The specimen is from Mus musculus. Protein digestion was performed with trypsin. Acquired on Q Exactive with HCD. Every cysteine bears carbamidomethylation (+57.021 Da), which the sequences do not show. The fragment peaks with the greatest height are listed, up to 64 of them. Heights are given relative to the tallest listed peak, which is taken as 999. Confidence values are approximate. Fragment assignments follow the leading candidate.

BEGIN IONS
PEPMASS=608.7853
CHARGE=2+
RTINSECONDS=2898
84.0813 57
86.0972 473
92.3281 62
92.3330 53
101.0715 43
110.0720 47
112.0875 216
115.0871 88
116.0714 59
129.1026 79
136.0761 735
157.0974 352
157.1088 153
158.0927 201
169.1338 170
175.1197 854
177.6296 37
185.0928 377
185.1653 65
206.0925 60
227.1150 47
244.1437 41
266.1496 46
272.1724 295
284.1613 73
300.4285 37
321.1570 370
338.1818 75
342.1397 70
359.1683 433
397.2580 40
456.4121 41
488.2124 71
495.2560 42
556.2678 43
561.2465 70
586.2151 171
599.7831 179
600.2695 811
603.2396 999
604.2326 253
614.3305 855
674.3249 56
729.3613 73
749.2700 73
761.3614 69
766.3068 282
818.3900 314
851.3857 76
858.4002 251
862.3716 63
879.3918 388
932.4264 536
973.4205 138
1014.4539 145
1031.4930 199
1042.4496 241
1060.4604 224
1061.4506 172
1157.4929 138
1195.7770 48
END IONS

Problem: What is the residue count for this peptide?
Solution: Length: 9 residues.

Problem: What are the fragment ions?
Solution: 175.1197 (y1 +R), 338.1818 (y2 +Y), 614.3305 (y4 +YL), 729.3613 (y5 +D), 858.4002 (y6 +E), 973.4205 (y7 +D), 1060.4604 (y8 +S), 244.1437 (b2 +RS), 359.1683 (b3 +D), 488.2124 (b4 +E), 603.2396 (b5 +D), 766.3068 (b6 +Y), 879.3918 (b7 +L), 1042.4496 (b8 +Y), 157.1088 (y1-H2O), 158.0927 (y1-NH3), 321.1570 (y2-NH3), 227.1150 (b2-NH3), 342.1397 (b3-NH3), 586.2151 (b5-NH3), 749.2700 (b6-NH3), 862.3716 (b7-NH3), 1014.4539 (a8), 599.7831 (parent-H2O(2+)), 600.2695 (parent-NH3(2+)), 86.0972 (L/I immonium), 112.0875 (R-NH3 immonium), 136.0761 (Y immonium)

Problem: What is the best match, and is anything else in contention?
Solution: RSDEDYLYR - 0.99

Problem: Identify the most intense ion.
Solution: mz=603.2396; ion=b5; description=the first 5 residues (RSDED), charge 1+

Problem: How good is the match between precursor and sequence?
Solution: m/z calculated: 608.7833. Resulting error: +3.3 ppm.

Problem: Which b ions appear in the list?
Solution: b2, b3, b4, b5, b6, b7 and b8.